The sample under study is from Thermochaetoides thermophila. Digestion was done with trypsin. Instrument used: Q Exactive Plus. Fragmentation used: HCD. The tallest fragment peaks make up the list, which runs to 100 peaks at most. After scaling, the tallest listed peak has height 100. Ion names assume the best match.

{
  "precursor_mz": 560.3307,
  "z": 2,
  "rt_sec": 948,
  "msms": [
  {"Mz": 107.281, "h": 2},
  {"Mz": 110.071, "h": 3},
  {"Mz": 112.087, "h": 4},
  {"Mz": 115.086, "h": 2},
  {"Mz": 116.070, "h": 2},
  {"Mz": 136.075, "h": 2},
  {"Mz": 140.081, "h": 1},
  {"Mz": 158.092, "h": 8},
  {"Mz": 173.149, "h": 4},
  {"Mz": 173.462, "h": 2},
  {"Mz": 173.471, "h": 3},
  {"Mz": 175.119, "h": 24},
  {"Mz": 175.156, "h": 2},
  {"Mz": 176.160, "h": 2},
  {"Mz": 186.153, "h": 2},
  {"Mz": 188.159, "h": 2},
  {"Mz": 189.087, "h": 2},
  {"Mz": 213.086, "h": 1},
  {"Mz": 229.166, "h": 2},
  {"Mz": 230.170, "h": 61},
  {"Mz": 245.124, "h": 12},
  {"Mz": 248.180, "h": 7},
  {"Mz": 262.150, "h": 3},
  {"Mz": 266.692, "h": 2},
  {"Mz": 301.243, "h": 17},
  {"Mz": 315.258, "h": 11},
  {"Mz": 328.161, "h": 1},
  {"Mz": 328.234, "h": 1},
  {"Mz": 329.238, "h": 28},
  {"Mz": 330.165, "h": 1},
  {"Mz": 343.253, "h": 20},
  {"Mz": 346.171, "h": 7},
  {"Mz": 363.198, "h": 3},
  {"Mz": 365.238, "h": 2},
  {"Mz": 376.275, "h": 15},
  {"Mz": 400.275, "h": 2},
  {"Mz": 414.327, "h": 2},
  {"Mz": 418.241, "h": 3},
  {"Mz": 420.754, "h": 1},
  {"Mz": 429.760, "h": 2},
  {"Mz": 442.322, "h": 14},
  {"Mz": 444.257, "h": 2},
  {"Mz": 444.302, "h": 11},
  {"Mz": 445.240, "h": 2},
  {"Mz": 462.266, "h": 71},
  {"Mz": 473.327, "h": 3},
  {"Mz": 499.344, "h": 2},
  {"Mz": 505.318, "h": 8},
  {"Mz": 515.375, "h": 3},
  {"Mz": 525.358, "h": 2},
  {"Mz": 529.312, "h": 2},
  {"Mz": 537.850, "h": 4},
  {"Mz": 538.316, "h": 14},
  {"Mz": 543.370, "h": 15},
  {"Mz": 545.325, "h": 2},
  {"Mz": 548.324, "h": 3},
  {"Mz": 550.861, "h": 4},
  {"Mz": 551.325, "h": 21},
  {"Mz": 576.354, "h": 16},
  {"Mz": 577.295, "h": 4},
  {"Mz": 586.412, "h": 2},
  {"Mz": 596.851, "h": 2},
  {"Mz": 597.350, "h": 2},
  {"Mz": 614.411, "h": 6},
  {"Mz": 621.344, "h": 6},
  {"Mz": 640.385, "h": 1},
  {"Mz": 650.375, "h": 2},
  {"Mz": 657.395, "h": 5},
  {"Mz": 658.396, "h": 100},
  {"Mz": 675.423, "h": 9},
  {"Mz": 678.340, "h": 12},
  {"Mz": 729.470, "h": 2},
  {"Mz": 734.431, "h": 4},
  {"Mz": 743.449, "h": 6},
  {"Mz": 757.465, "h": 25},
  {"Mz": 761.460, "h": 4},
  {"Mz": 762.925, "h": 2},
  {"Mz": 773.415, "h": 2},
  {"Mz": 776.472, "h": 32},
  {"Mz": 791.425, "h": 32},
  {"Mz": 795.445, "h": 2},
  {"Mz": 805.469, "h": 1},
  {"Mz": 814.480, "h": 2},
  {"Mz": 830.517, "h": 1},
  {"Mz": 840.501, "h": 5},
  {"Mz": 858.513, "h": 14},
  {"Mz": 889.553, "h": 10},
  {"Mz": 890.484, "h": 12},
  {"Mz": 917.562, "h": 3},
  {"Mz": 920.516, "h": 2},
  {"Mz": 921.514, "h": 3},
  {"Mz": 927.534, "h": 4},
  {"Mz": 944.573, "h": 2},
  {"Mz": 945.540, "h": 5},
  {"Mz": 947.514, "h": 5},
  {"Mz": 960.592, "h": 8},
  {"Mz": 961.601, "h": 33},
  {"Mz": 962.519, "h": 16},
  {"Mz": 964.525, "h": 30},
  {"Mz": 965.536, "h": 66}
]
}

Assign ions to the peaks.
- imm(R-NH3), 112.09
- y1-NH3+, 158.09
- y1+, 175.12
- int. TS, 189.09
- intact tag, 230.17
- y2-NH3+, 245.12
- y2+, 262.15
- a1+, 301.24
- b1+, 329.24
- int. ITD, 330.17
- y3-NH3+, 346.17
- y3+, 363.20
- a2+, 414.33
- b2+, 442.32
- y4-H2O+, 444.26
- y4-NH3+, 445.24
- y4+, 462.27
- a3+, 515.38
- b3-H2O+, 525.36
- b3+, 543.37
- precursor-H2O++, 551.33
- y5+, 577.30
- b4-H2O+, 640.39
- b4+, 658.40
- y6+, 678.34
- a5+, 729.47
- b5+, 757.47
- y7-H2O+, 773.42
- y7+, 791.43
- a6+, 830.52
- b6-H2O+, 840.50
- b6+, 858.51
- b7-H2O+, 927.53
- b7+, 945.54

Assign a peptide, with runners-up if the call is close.
[TMT6plex]-VITDVTSR, high

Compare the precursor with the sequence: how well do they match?
The mass error is -2.7 ppm, as the calculated m/z is 560.3322.

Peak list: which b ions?
b1, b2, b3, b4, b5, b6 and b7.

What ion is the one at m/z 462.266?
The signal at m/z 462.266 corresponds to y4+, namely the last 4 residues (VTSR), charge 1+.